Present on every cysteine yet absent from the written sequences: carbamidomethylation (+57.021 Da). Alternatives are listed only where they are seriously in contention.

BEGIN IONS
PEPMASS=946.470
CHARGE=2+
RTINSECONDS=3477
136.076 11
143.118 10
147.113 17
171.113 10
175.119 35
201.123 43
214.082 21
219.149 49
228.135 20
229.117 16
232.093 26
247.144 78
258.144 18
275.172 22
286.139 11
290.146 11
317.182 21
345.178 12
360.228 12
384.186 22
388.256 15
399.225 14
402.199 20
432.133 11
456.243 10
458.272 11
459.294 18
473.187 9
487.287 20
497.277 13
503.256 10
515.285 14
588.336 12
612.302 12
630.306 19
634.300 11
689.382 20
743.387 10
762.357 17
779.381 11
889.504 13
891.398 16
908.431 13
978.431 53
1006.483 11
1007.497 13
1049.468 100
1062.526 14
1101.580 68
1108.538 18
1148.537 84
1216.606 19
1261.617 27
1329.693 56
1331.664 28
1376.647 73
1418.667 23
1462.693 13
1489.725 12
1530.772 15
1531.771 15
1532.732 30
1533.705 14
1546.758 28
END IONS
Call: VFLNSDDPDSLTEAIQK, 0.99
Molecular formula: C82H130N20O31; Intensity explained: 26%; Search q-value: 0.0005; Protein: GCS light chain (PSYICH_LOCUS11870, A0A9P0D6B0); Protein positions: 91-107; Species: Psylliodes chrysocephalus; Observed mass: 1890.925 Da; Residues whose order the peaks leave open: V1-F2, S5-D6, P8-D9, S10-L11
Assigned peaks:
y1: 147.113
a2: 219.149
b2: 247.144
y2-NH3: 258.144
y2: 275.172
b3: 360.228
y3: 388.256
y4: 459.294
y5: 588.336
y6: 689.382
y8: 889.504
y10: 1101.580
y11: 1216.606
y13: 1418.667

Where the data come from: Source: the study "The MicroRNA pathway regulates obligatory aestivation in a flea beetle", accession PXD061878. In terms of species, the sample is from Psylliodes chrysocephalus. Recorded for this sample: material: whole body, adult females (pool of 4). Protein digestion was performed with trypsin. Tandem mass spectra were obtained on Q Exactive by means of HCD fragmentation.